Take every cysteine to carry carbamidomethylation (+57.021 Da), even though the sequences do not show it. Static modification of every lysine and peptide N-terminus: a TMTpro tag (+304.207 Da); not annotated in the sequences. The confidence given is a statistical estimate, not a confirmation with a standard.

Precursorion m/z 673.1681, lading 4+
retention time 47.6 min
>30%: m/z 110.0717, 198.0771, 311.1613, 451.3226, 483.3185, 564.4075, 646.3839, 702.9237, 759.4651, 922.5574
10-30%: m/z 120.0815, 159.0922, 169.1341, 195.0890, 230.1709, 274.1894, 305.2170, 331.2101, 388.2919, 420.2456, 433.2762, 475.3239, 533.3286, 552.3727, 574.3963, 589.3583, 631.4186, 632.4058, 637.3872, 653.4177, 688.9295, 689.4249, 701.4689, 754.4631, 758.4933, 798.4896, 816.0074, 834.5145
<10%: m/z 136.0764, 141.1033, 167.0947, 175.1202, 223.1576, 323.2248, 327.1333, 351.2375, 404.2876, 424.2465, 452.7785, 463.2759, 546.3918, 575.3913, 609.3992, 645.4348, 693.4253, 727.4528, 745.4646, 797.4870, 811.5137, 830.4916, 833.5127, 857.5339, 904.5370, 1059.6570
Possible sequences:
1. DLKPDNLLITSLGHIK | 0.99
Mods: only the fixed ones
Monoisotopic mass: 2688.6360 Da
Precursor error: +2.7 ppm
Explained intensity: 47%
Backbone bonds with an ion: 12 of 15
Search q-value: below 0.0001
Protein match: Microtubule-associated serine/threonine-protein kinase 3 (Mast3, Q3U214)
Residues: 512-527
Residues the ladder does not order: P4-D5, T10-L12
Identified fragments:
Imm-H: 110.0717
int. GH-CO: 167.0947
int. GH: 195.0890
y2-NH3++: 274.1894
cleaved tag: 305.2170
int. PDN: 327.1333
y3++: 351.2375
b1: 420.2456
y1: 451.3226
b3++: 483.3185
b2: 533.3286
y2: 564.4075
b5++: 589.3583
b6-H2O++: 637.3872
b6++: 646.3839
y3: 701.4689
b7++: 702.9237
y4: 758.4933
b8++: 759.4651
b9++: 816.0074
b10-H2O++: 857.5339
y7: 1059.6570

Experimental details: The specimen is from Mus musculus. Sample conditions: material: medial prefrontal cortex. Protein cleavage by trypsin. Data acquired on Orbitrap Fusion Lumos.